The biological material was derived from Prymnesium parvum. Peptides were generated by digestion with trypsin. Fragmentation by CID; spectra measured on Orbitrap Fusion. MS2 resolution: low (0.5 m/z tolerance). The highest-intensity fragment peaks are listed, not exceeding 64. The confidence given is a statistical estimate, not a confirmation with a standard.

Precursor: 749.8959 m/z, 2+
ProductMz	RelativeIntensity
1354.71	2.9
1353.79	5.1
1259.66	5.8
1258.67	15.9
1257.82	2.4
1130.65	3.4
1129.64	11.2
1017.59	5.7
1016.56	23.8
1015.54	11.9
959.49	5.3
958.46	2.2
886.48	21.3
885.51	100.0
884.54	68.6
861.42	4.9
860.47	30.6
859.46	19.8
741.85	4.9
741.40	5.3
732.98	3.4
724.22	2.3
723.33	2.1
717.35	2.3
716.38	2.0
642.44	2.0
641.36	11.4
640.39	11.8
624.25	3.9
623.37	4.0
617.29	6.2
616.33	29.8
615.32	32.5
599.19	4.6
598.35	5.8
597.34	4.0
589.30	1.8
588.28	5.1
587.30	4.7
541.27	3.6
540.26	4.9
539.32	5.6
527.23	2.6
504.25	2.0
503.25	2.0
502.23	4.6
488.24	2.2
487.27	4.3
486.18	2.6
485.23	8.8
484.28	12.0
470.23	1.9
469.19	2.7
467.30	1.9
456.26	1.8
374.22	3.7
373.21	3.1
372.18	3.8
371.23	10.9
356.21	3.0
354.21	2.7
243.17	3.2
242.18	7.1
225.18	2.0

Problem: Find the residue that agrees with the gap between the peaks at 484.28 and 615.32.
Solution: Gap: 131.04 | Match: methionine (M) | Residue mass: 131.04

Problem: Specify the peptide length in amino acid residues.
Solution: 13 residues long.

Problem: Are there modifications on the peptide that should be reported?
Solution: None to report.

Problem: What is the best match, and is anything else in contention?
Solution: LQELMPAQQEALK
How sure: confident
Alternatives: none in contention

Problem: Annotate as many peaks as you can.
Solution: b2-NH3 at 225.18, b3-NH3 at 354.21, b3 at 371.23, b3 M+1 at 372.18, a4 at 456.26, b4-NH3 at 467.30, b4 at 484.28, a5 at 587.30, y5 at 588.28, y5 M+1 at 589.30, b5-H2O at 597.34, b5-NH3 at 598.35, b5 at 615.32, y6 at 716.38, y8 at 884.54, y9 at 1015.54, y11 at 1257.82

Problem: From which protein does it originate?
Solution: Citrate synthase (AB1Y20_017497, A0AB34JKF2), residues 38 to 50.

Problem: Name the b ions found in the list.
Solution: b3, b4 and b5.

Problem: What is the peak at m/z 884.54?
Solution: The ion at m/z 884.54 is y8, corresponding to the last 8 residues (PAQQEALK), charge 1+.

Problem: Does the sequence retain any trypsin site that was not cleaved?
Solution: Count: 0.